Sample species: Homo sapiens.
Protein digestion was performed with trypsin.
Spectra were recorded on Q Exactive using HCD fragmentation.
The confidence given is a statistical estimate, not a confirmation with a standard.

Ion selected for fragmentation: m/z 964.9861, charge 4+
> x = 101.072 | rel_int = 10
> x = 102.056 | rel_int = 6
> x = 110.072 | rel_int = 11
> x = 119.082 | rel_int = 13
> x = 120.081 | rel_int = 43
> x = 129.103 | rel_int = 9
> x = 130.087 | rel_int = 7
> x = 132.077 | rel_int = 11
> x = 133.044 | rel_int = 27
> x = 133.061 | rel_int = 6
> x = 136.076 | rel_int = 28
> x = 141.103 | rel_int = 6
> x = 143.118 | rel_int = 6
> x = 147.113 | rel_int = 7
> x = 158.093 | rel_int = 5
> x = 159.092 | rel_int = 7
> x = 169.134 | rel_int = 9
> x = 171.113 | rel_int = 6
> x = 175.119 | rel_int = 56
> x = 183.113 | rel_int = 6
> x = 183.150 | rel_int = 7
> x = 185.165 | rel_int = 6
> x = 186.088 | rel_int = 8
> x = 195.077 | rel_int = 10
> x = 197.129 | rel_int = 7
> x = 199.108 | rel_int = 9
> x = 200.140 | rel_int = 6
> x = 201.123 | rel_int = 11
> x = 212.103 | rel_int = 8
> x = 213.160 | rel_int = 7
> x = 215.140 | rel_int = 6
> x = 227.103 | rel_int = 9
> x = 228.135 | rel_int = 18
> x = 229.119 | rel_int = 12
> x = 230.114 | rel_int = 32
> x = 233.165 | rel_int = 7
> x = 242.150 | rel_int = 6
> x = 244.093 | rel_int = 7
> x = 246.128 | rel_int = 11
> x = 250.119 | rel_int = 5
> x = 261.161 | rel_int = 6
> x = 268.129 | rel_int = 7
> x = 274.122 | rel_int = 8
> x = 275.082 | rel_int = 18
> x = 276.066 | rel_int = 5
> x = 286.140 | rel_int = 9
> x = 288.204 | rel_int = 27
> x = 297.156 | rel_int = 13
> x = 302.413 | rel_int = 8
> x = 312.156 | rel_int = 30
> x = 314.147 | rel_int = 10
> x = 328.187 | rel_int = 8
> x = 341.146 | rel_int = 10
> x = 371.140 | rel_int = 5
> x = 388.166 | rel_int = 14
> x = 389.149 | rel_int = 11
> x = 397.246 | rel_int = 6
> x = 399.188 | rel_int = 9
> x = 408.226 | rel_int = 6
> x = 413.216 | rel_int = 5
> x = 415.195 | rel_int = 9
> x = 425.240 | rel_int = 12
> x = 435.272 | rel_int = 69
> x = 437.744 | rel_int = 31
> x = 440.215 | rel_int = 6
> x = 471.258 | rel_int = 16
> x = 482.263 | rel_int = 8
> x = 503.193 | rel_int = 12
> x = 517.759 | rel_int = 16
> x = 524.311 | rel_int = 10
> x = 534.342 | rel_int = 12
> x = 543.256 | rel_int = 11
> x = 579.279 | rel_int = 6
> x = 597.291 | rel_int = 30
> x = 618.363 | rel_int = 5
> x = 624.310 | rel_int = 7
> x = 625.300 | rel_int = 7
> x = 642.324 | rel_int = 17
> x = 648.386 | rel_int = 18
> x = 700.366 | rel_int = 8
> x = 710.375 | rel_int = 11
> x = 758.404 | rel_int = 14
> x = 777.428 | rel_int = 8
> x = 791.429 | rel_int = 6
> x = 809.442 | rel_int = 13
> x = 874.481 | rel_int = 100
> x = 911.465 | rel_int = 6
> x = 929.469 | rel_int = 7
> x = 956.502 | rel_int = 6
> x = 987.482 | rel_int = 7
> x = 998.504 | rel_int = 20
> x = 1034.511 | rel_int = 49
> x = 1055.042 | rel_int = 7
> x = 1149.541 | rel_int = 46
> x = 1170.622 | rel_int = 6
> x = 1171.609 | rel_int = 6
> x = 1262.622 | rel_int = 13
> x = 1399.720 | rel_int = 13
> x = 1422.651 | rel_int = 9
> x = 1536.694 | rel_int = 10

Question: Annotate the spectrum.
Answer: {"y1 +R": 175.119, "y2 +L": 288.204, "y3 +F": 435.272, "y4 +V": 534.342, "y5 +N": 648.386, "y6 +E": 777.428, "y7 +P": 874.481, "y7++": 437.744, "y8 +C(cam)": 1034.511, "y8++": 517.759, "y9 +D": 1149.541, "y10 +L": 1262.622, "y11 +C(cam)": 1422.651, "y12 +N": 1536.694, "b2 +TQ": 230.114, "b4 +GQ": 415.195, "b5 +Q": 543.256, "b6 +V": 642.324, "b9 +SSL": 929.469, "b10 +K(gg)": 1171.609, "b12 +DL": 1399.720, "b12++": 700.366, "b18++": 998.504, "b19++ +L": 1055.042, "y1-NH3": 158.093, "b2-H2O": 212.103, "b6-H2O": 624.310, "b6-NH3": 625.300, "b9-H2O": 911.465, "int PV-CO": 169.134, "int PT-CO": 171.113, "int SL-H2O": 183.113, "int LV-CO": 185.165, "int QG": 186.088, "int PV": 197.129, "int PT": 199.108, "int QV-CO": 200.140, "int SL": 201.123, "int LV": 213.160, "int PE": 227.103, "int QV": 228.135, "int DL": 229.119, "int FL-CO": 233.165, "int EN": 244.093, "int C(cam)L-CO": 246.128, "int FL": 261.161, "int PTS-H2O": 268.129, "int C(cam)L": 274.122, "int NC(cam)": 275.082, "int DC(cam)": 276.066, "int PTS": 286.140, "int PVD": 312.156, "int QGQ": 314.147, "int VDL": 328.187, "int PEN": 341.146, "int INC(cam)": 388.166, "int C(cam)LD": 389.149, "int SPVD": 399.188, "int GQQV": 413.216, "int PVDL": 425.240, "int PENV": 440.215, "int LK(gg)D": 471.258, "int PTSPV": 482.263, "int NC(cam)LD": 503.193, "int PVDLV": 524.311, "int PTSPVD": 597.291, "imm Q": 101.072, "imm E": 102.056, "imm F": 120.081, "imm C(cam)": 133.044}

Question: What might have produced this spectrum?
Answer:
1. TQGQQVSSLK(gg)DLPTSPVDLVINC(cam)LDC(cam)PENVFLR (secure, 99%)

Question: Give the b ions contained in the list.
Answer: b2, b4, b5, b6, b9, b10, b12, b18 and b19.

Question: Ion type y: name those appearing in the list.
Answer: y1, y2, y3, y4, y5, y6, y7, y8, y9, y10, y11 and y12.

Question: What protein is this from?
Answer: Enhancer of mRNA-decapping protein 3 (EDC3, Q96F86), residues 388 to 420.